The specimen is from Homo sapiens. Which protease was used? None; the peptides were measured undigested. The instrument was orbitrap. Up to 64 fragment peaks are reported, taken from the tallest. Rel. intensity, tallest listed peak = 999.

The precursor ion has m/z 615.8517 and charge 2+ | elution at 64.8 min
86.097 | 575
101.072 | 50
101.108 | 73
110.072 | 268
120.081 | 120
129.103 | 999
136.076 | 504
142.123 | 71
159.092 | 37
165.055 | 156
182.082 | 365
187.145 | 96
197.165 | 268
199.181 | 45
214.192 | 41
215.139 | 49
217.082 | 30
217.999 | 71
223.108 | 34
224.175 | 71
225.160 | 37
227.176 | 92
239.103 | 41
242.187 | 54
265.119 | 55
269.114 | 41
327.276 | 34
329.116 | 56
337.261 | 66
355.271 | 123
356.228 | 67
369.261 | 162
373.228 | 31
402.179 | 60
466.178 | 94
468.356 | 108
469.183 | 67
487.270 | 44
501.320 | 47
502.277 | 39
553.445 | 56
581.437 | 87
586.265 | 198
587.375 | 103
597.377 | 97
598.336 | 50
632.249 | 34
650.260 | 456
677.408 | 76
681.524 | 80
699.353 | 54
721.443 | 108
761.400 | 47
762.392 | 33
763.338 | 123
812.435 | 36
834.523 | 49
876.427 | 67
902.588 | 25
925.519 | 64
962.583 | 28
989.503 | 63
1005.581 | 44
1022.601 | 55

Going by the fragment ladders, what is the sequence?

For precursor m/z 615.8517 and charge 2+: neutral mass 1229.689 Da.

y series | from C-terminus | start H2O + H+ (19.018):
y1 182.082: +163.064 = Y
y2 329.116: +147.034 = M(+15.99)
y3 466.178: +137.062 = H
y5 650.260: +184.082 = possibly P + S (order not shown)
y6 763.338: +113.078 = L/I
y7 876.427: +113.089 = L/I
y8 989.503: +113.076 = L/I
From the last y ion to the intact peptide (MH+): 241.19 = possibly K + L/I (order not shown)

b series, read from the N-terminus, beginning at a proton (1.007):
b2 242.187: +241.180 = possibly K + L/I (order not shown)
b3 355.271: +113.084 = L/I
b4 468.356: +113.085 = L/I
b5 581.437: +113.081 = L/I
b? 902.588: +321.151 = a gap, left open
Going from the last b ion to the whole peptide (MH+ minus water): 310.10 = possibly M(+15.99) + Y (order not shown)

Sequence with mass gaps: {241.180}LLL{184.082}HM(+15.99)Y. Leu and Ile weigh the same, so both are written L.

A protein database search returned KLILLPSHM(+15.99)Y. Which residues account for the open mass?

- KL: calculated 241.179, observed 241.180
- PS: calculated 184.085, observed 184.082
Peptide mass: 1229.684 Da (calculated).

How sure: 0.99
Peak annotations: y1+ (182.082); y2+ (329.116); y3+ (466.178); y5+ (650.260); y6+ (763.338); y7+ (876.427); y8+ (989.503); b2+ (242.187); b3+ (355.271); b4+ (468.356); b5+ (581.437); b8+ (902.588); y2-CH4SO+ (265.119); y3-CH4SO+ (402.179); y5-CH4SO+ (586.265); y5-H2O+ (632.249); y7-CH4SO+ (812.435); y8-CH4SO+ (925.519); b2-H2O+ (224.175); b2-NH3+ (225.160); b3-H2O+ (337.261); a1+ (101.108); a2+ (214.192); a3+ (327.276); a5+ (553.445); LI-CO internal (199.181); LI internal (227.176); immonium L/I (86.097); immonium H (110.072); immonium Y (136.076)